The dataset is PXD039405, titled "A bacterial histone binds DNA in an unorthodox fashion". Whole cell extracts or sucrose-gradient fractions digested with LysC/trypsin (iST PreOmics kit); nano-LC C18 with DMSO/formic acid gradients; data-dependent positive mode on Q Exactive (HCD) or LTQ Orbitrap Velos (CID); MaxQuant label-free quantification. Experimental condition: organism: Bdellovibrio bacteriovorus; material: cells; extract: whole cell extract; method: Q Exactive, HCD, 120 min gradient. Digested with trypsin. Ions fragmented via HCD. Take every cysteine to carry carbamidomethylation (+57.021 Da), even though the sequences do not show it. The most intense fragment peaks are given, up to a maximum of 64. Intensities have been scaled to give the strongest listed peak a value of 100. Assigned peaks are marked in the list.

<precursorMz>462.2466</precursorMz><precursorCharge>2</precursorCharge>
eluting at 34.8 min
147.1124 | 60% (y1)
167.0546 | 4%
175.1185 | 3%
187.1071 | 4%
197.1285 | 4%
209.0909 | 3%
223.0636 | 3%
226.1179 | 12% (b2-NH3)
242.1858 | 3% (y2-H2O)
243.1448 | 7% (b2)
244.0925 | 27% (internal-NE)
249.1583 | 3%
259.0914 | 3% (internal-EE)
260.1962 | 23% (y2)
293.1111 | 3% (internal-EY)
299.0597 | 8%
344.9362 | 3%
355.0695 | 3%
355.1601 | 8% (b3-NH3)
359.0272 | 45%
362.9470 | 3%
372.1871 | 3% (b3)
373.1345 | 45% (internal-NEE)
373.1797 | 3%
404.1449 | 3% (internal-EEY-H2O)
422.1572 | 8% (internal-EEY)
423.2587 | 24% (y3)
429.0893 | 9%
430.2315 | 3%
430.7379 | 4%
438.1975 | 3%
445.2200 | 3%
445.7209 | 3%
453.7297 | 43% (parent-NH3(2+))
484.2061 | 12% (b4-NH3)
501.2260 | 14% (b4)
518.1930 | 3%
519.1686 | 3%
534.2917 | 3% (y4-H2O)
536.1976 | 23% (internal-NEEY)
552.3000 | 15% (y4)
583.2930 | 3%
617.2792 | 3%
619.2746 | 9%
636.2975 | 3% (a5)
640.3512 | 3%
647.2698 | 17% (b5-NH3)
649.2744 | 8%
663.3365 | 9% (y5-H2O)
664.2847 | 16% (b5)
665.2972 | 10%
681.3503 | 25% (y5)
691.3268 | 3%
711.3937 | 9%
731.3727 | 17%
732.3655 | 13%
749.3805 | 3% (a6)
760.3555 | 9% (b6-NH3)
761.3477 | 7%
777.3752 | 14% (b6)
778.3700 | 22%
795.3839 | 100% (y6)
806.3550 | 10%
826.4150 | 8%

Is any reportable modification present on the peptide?
No reportable modification.

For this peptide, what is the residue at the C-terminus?
Lysine, K.

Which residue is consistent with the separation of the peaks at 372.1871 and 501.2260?
Delta = 129.0389; match: glutamate (E) (residue mass 129.0426).

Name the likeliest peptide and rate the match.
KNEEYLK
Probability correct: 0.99

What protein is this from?
Tail-specific protease (AZI86_17270, A0A150WEW0, Bdellovibrio bacteriovorus), residues 636 to 642; number of other genes with the same peptide: 3.

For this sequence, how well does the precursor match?
That is an error of +2.9 ppm, since the calculated m/z is 462.2453.